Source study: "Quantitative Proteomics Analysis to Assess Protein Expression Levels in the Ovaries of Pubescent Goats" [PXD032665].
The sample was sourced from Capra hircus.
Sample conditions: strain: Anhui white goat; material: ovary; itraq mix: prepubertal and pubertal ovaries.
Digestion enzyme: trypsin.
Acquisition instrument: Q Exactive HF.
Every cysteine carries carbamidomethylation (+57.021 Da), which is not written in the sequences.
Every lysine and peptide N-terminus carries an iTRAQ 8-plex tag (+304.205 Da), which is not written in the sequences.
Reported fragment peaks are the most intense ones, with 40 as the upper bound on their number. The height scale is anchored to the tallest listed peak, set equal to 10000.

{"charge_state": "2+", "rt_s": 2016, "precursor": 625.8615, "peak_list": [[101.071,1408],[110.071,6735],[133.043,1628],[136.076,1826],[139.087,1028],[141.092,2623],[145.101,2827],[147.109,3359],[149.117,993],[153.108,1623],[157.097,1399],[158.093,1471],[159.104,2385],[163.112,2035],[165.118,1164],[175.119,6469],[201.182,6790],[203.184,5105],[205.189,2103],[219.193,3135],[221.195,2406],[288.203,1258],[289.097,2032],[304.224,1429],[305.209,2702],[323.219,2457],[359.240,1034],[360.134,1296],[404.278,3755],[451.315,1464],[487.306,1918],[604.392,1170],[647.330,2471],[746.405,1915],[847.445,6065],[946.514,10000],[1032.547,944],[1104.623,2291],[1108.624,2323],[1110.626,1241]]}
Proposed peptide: VTVCQALR
Reliability: 99%
Other contenders: none
Mods: only the fixed ones
Formula: C46[13C]7H95N16[15N]O15S
Error: -2.8 ppm
Neutral mass: 1249.708 Da
Annotation:
immonium Q 101.071
immonium C(cam) 133.043
y1-NH3 158.093
y1 175.119
y2 288.203
y3 359.240
int CQA 360.134
b1 404.278
b3 604.392
y5 647.330
y6 746.405
y7 847.445